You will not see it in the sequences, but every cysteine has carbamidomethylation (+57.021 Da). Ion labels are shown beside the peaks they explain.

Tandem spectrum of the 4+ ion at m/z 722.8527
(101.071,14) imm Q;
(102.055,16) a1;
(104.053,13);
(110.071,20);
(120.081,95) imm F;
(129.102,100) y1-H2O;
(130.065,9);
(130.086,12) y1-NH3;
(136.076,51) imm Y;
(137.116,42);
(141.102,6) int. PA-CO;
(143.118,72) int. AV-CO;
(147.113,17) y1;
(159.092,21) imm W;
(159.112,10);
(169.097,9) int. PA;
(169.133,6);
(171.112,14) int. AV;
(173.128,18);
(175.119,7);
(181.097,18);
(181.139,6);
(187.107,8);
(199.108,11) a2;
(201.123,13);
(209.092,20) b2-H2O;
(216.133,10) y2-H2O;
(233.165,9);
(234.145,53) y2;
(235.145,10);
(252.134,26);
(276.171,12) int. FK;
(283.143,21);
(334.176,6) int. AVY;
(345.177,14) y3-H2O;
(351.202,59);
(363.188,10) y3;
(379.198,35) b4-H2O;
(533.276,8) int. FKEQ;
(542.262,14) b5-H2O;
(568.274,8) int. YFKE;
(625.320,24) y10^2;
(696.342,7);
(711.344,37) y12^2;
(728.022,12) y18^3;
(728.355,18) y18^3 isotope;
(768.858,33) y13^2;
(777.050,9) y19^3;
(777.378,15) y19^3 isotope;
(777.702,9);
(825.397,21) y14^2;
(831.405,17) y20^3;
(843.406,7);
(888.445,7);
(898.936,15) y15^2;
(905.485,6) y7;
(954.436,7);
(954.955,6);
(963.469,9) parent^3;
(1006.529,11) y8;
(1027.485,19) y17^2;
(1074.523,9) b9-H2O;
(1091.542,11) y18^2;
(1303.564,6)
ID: EPAVYFKEQFLDGDGWTSRWIESK (prob. 99%)
Modifications: none | Calculated monoisotopic mass: 2887.3817 Da | Error: -0.0 ppm | Bonds covered: 14 of 23 | Taxon: Homo sapiens | Precursor neutral mass: 2887.382 Da | Stretches of unproven order: E1-V4, E8-Q9, G13-D14, G15-W16, S18-I21

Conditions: Taxonomy: Homo sapiens. Sample details: strain: MCF-7; material: cell lysate; method: SILAC, Q Exactive; silac pair: MCF-7 vs MCF-7 control. Fragment ions were generated by HCD.